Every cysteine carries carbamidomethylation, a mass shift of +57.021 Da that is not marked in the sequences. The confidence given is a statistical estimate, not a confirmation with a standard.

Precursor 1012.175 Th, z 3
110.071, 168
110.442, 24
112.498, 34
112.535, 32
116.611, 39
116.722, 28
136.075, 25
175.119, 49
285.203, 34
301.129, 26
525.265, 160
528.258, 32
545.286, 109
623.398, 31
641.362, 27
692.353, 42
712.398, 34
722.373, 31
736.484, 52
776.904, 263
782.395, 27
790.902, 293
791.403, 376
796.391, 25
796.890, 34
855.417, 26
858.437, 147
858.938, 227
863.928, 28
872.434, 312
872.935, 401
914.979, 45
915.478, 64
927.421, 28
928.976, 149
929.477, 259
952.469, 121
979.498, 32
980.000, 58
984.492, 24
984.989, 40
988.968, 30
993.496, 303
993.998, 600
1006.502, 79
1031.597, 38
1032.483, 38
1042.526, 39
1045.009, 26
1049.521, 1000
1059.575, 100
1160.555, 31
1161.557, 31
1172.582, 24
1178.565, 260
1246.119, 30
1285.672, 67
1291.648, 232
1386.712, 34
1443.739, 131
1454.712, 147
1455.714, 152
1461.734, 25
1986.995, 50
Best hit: RKPQIICYPETGHYIEPPYFPLCR (prob. 99%)
Intensity explained: 81%
Backbone bonds with an ion: 16 of 23
Fragment annotation:
y8: 1049.521
b16++ M+1: 993.998
b14++ M+1: 872.935
b13++ M+1: 791.403
b14++: 872.434
b16++: 993.496
b13++: 790.902
y9: 1178.565
b15++ M+1: 929.477
y10: 1291.648
imm. H: 110.071
y8++: 525.265
y11 M+1: 1455.714
b15++: 928.976
y11: 1454.712
b12: 1443.739
y7: 952.469
y4: 545.286
b8: 1059.575
prec-NH3+++: 1006.502
b10: 1285.672
b6: 736.484
y1: 175.119
y5: 692.353
b16-NH3++: 984.989
y12++ M+1: 796.890
b11: 1386.712
b2: 285.203
y4-NH3: 528.258
b12++: 722.373
y9-H2O M+1: 1161.557
y9-H2O: 1160.555
b5: 623.398
b14-NH3++: 863.928
b13-NH3++: 782.395
internal HY: 301.129
y6: 855.417
imm. Y: 136.075
y12++: 796.391
b16-H2O++: 984.492

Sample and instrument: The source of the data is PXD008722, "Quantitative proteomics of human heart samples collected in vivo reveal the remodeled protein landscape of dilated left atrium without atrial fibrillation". In terms of species, the sample is from Homo sapiens. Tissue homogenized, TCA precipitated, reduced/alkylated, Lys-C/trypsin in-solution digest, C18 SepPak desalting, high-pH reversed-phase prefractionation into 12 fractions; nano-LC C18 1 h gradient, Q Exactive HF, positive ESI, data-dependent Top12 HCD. Sample details: material: right atrium biopsy; clinical group: mitral valve regurgitation; fraction: 5. Cleaved with trypsin. The experiment used HCD for fragmentation.